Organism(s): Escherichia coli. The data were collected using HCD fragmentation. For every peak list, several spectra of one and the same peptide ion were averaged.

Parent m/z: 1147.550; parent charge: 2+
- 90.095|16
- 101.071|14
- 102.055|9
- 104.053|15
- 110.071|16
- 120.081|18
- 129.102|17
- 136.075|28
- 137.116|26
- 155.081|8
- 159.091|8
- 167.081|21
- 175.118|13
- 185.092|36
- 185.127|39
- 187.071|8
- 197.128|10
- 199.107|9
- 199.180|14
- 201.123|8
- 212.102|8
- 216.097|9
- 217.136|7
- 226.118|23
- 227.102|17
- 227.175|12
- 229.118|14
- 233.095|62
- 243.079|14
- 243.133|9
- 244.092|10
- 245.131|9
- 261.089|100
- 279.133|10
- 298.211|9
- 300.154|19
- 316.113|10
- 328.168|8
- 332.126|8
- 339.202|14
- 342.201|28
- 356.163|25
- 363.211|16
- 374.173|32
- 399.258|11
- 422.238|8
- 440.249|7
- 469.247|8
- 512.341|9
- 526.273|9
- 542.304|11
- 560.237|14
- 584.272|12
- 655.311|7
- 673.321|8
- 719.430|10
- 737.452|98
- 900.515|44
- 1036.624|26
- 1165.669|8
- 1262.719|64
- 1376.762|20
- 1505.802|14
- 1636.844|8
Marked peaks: 175.118 -> y1 +R, 261.089 -> b2 +EM, 374.173 -> b3 +L, 673.321 -> b6 +LDA, 243.079 -> b2-H2O, 356.163 -> b3-H2O, 469.247 -> b4-H2O, 584.272 -> b5-H2O, 655.311 -> b6-H2O, 102.055 -> a1, 233.095 -> a2, 300.154 -> int(LDA), 332.126 -> int(AME), 342.201 -> int(LLD), 104.053 -> Imm-M, 136.075 -> Imm-Y
Candidate: EMLLDAMEN(+0.98)PEK(+0.98)YPQ(+0.98)LTIR
Estimated probability: 60%
Alternatives: anything else, 40%